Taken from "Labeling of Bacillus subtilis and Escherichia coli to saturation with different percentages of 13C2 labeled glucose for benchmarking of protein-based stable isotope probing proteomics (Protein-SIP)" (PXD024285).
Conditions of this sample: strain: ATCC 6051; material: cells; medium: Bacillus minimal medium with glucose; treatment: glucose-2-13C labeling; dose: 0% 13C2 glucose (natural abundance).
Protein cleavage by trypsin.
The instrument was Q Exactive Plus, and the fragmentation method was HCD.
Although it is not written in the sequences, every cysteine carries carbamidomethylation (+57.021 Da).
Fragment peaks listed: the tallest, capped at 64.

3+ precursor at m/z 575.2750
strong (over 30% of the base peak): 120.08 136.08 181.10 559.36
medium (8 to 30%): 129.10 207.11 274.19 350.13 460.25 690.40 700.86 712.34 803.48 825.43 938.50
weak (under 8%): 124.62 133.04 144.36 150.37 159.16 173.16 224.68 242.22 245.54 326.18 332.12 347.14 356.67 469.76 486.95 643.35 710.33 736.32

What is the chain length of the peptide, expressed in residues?
Peptide length = 14 residues.

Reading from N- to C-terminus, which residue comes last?
The residue is arginine (R).

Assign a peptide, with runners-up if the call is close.
YCDSFIILHN(deam)GEVR 0.98

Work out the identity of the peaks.
y2 274.19
y4 460.25
y6 712.34
y6++ 356.67
y7 825.43
y8 938.50
y8++ 469.76
y11++ 643.35
y12++ 700.86
internal-DSF 350.13
immonium F 120.08
immonium C(cam) 133.04
immonium Y 136.08

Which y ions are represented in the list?
y2, y4, y6, y7, y8, y11 and y12.

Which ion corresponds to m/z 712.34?
m/z: 712.34 | Ion: y6 | Description: the last 6 residues (HNGEVR), charge 1+

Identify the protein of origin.
ABC-type transporter ATP-binding protein EcsA (ecsA, P55339, Bacillus subtilis), residues 200 to 213.

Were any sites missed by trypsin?
None were missed.